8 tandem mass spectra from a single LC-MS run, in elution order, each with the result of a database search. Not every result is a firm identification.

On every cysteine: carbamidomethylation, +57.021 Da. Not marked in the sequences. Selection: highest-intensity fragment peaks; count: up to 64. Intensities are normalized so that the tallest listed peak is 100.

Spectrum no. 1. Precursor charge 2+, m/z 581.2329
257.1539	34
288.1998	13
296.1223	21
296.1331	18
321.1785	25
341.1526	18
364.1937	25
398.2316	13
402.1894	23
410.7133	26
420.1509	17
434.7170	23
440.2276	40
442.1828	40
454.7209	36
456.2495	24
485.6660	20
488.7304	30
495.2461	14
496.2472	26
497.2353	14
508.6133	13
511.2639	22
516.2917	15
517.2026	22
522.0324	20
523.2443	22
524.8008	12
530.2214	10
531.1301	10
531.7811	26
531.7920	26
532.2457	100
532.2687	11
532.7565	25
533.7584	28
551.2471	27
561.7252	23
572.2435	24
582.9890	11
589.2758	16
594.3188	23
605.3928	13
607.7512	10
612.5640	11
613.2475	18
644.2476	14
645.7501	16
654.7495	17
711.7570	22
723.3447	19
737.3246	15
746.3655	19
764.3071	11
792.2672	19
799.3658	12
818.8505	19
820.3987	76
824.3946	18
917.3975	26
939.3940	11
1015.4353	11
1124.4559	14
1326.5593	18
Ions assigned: y3 +SSK = 321.18, y5 +SS = 495.25, y7 +DL = 723.34, y8 +P = 820.40, y8(2+) = 410.71, y8-17(2+) = 402.19, y10-98(2+) = 488.73, b4-98 = 341.15, b10-98 = 917.40, prec-98(2+) = 532.25, prec-18(2+) = 572.24
Candidates, best first:
* SSS[+79.9663]PDLSSSSK (confidence 0.55)
* SS[+79.9663]SPDLSSSSK (confidence 0.25)
* S[+79.9663]SSPDLSSSSK (confidence 0.20)
Precursor neutral mass: 1160.451 Da

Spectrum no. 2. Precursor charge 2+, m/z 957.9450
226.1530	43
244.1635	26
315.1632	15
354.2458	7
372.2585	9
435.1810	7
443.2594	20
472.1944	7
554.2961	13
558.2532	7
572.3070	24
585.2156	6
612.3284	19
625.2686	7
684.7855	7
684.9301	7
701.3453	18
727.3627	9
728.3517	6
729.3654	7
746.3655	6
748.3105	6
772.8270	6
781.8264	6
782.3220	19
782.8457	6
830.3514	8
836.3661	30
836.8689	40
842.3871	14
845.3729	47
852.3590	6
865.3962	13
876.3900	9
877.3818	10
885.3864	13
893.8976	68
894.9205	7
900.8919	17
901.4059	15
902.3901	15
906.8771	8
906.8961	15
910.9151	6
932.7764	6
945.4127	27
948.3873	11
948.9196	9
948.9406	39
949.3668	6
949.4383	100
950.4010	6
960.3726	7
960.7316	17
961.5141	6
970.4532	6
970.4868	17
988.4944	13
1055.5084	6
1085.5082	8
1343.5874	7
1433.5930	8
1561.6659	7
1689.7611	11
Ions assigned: y2 +PK = 244.16, y13 = 1343.59, y18(2+) = 893.90, b3 +KEG = 315.16, b6 +SGL = 572.31, b9(2+) +GFS[+79.9663] = 472.19, b17(2+) = 836.37, y2-18 = 226.15, y7-18 = 727.36, y7-17 = 728.35, y18-17(2+) = 885.39, b6-18 = 554.30, b18-17(2+) = 876.39, prec-18(2+) = 948.94, prec-17(2+) = 949.44, b17(2+) M+1 = 836.87
Candidates, best first:
* KEGSGLGFS[+79.9663]VAGGTDVEPK (confidence 0.65)
* KEGSGLGFSVAGGT[+79.9663]DVEPK (confidence 0.20)
Precursor neutral mass: 1913.875 Da

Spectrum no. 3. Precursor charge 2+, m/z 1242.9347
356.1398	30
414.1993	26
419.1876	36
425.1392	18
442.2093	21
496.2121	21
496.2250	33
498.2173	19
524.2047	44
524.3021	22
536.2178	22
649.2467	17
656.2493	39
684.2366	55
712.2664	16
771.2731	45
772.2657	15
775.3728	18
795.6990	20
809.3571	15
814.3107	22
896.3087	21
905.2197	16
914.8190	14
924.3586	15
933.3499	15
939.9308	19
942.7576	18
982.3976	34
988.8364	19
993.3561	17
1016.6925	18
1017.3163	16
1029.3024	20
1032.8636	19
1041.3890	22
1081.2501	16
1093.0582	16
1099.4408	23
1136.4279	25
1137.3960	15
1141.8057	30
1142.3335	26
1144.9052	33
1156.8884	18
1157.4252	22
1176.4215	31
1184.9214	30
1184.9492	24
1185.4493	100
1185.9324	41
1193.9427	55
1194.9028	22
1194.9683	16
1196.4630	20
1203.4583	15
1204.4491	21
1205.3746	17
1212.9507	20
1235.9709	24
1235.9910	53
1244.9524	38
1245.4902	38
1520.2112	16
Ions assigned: y3 +EDR = 419.19, y5 +DD = 649.25, y22(2+) = 1185.45, b4 = 425.14, b5 +V = 524.20, b6 +C = 684.24, b7 +S = 771.27, y22-98(2+) = 1136.43, y22-18(2+) = 1176.42, a5 = 496.21, prec-98(2+) = 1193.94
Candidates, best first:
* DGDHVCSPTGPASS[+79.9663]SGEDDDEDR (confidence 0.30)
* DGDHVCSPTGPASSS[+79.9663]GEDDDEDR (confidence 0.25)
* DGDHVCSPTGPAS[+79.9663]SSGEDDDEDR (confidence 0.20)
* DGDHVCSPT[+79.9663]GPASSSGEDDDEDR (confidence 0.10)
Precursor neutral mass: 2483.855 Da

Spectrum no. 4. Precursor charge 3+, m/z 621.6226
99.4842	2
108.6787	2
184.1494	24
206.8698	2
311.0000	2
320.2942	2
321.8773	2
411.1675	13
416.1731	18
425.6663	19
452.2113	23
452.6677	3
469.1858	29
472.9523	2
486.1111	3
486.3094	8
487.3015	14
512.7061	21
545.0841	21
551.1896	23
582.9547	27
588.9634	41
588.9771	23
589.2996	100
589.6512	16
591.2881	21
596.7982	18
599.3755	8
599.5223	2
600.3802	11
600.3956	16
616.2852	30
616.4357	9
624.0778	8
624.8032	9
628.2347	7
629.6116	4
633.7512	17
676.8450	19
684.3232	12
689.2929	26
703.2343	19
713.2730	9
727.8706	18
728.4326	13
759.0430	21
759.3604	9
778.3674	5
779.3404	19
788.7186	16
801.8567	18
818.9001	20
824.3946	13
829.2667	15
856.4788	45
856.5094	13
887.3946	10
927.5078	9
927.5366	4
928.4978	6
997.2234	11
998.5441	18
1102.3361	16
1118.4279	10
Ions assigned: y4 = 486.31, y5 +L = 599.38, y6 +E = 728.43, y7 +Q = 856.48, y8 +A = 927.54, y13(2+) = 676.85, b13(2+) = 689.29, y15-18(2+) = 801.86, y16-98(2+) = 818.90, b5-17 = 551.19, b11-17 = 1118.43, b15-18(2+) = 779.34, prec-98(3+) = 588.98
Candidates, best first:
* KNS[+79.9663]TGSGHSAQELPTIR (confidence 0.35)
* KNSTGSGHS[+79.9663]AQELPTIR (confidence 0.25)
* KNST[+79.9663]GSGHSAQELPTIR (confidence 0.15)
* KNSTGS[+79.9663]GHSAQELPTIR (confidence 0.10)
Precursor neutral mass: 1861.846 Da

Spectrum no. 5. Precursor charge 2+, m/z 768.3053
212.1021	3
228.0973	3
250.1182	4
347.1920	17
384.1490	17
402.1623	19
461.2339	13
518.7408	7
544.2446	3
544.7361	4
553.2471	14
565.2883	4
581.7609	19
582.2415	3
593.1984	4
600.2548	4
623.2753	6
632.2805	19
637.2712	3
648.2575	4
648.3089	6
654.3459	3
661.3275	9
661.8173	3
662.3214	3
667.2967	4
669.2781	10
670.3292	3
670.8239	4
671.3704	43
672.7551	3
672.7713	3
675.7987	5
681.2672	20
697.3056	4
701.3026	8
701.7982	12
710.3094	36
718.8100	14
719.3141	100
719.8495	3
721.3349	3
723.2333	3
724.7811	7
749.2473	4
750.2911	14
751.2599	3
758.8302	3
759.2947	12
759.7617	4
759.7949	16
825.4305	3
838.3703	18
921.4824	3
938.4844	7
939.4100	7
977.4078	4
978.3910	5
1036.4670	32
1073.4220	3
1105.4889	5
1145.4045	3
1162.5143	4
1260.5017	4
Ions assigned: y3 +AEK = 347.19, y4 +N = 461.23, y6 +PL = 671.37, y7 +S[+79.9663] = 838.37, y8 +T = 939.41, y9 +P = 1036.47, y9(2+) = 518.74, y11 +GS[+79.9663] = 1260.50, y12(2+) +T = 681.27, y13(2+) +S = 724.78, y6-17 = 654.35, y9-98 = 938.48, y10-98 = 1105.49, y10-98(2+) = 553.25, y11-98 = 1162.51, y11-98(2+) = 581.76, y12-98(2+) = 632.28, y12-17(2+) = 672.76, y13-98(2+) = 675.80, b5-98 = 402.16, b7-98 = 600.25, b10-98 = 977.41, prec-98(2+) = 719.31, prec-18(2+) = 759.29, prec-17(2+) = 759.79
Candidates, best first:
* SSTGS[+79.9663]PTS[+79.9663]PLNAEK (confidence 0.98)
Elemental formula: C56H96N16O30P2 | Explained intensity: 64% | Precursor neutral mass: 1534.596 Da | Order not fixed by the main ion series: G4-S5, P9-L10, A12-K14

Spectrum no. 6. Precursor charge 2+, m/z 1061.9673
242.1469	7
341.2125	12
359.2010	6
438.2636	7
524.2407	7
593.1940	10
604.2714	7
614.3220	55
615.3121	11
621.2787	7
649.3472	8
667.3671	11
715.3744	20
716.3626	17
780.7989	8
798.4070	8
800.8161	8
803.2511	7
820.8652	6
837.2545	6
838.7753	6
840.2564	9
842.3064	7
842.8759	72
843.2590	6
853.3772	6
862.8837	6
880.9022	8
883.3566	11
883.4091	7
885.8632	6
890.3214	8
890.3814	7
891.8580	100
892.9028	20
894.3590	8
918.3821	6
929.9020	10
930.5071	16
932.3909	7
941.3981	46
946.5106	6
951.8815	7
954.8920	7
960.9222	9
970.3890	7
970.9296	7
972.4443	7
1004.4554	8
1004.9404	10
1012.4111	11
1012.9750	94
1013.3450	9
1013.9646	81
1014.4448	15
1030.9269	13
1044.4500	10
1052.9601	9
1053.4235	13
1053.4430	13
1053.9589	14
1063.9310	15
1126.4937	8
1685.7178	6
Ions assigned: y3 +SPR = 359.20, y6 +PSA = 614.32, y7 +T = 715.37, y9 +SK = 930.51, y17(2+) = 891.86, y18(2+) +V = 941.40, b2 +LQ = 242.15, b3 +V = 341.21, b4 +P = 438.26, y17-98(2+) = 842.88, y17-17(2+) = 883.36, y18-18(2+) = 932.39, prec-98(2+) = 1012.98, prec-18(2+) = 1052.96, prec-17(2+) = 1053.44
Candidates, best first:
* LQVPGGDS[+79.9663]DEDSKTPSASPR (confidence 0.85)
Elemental formula: C83H136N25O38P | Explained intensity: 49% | Precursor neutral mass: 2121.920 Da | Order not fixed by the main ion series: L1-Q2, G5-D11, S12-K13, P15-A17, S18-R20

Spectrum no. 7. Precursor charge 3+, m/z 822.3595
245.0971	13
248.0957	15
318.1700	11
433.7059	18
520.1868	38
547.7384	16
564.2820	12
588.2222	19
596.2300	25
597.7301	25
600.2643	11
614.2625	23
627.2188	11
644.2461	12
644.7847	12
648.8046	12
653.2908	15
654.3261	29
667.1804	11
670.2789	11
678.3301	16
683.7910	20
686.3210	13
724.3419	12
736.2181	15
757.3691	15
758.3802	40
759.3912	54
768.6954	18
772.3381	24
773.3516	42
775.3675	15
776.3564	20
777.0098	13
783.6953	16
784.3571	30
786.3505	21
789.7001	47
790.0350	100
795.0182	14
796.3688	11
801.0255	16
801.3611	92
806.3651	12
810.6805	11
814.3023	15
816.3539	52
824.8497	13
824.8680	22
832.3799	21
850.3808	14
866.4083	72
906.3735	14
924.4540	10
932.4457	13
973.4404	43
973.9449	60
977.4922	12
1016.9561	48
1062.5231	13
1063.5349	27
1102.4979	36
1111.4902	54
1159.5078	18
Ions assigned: y6 = 654.33, y8 +PD = 866.41, y8(2+) = 433.71, y10 +PV = 1062.52, y12(2+) +HS[+79.9663] = 683.79, y15(2+) +PSL = 832.38, y18(2+) +PAN = 973.44, y19(2+) +S = 1016.96, y22(2+) +PGM = 1159.51, b2 +M[+15.9949]P = 245.10, b5 +GMS = 520.19, b17(2+) = 906.37, y18-98(2+) = 924.45, b13-98(2+) = 653.29, prec-98(3+) = 789.70, prec-64(3+) = 801.03, prec-18(3+) = 816.35, prec-98(3+) M+1 = 790.04, y18(2+) M+1 = 973.94
Candidates, best first:
* M[+15.9949]PGMSPANPSLHS[+79.9663]PVPDASHSPR (confidence 0.75)
* MPGM[+15.9949]SPANPSLHS[+79.9663]PVPDASHSPR (confidence 0.10)
Precursor neutral mass: 2464.057 Da

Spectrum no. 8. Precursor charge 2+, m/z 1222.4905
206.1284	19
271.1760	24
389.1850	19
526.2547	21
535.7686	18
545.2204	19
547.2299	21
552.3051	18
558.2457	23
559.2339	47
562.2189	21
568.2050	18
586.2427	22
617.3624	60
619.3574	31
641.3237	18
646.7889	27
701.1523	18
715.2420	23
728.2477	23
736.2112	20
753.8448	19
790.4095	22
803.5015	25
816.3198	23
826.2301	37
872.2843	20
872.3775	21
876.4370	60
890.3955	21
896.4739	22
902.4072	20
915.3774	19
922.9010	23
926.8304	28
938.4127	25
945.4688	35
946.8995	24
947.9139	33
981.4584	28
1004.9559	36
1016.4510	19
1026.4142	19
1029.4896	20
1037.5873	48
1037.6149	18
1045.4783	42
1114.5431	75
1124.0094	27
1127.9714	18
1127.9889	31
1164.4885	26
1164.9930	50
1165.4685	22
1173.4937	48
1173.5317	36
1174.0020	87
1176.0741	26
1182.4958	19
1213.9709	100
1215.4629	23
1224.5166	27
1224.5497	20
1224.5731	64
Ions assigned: y5 = 617.36, y8 +SGD = 876.44, y10 +HT = 1114.54, y17(2+) = 946.90, b6 = 826.23, y2-17 = 271.18, y17-17(2+) = 938.41, b5-98 = 568.21, b6-98 = 728.25, prec-98(2+) = 1173.49, prec-17(2+) = 1213.97, prec-98(2+) M+1 = 1174.00
Candidates, best first:
* [-17.0265]-QCS[+79.9663]LNCISSGCHTSGDSLELR (confidence 0.75)
* [-17.0265]-QCSLNCIS[+79.9663]SGCHTSGDSLELR (confidence 0.10)
* [-17.0265]-QCSLNCISS[+79.9663]GCHTSGDSLELR (confidence 0.05)
Precursor neutral mass: 2442.966 Da

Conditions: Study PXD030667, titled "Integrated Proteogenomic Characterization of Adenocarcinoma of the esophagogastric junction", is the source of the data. Derived from Homo sapiens. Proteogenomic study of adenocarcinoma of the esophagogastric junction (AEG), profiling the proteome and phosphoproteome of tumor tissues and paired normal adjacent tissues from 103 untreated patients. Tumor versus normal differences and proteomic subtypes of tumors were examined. Digestion protease: trypsin. The measurements were made on autoflex.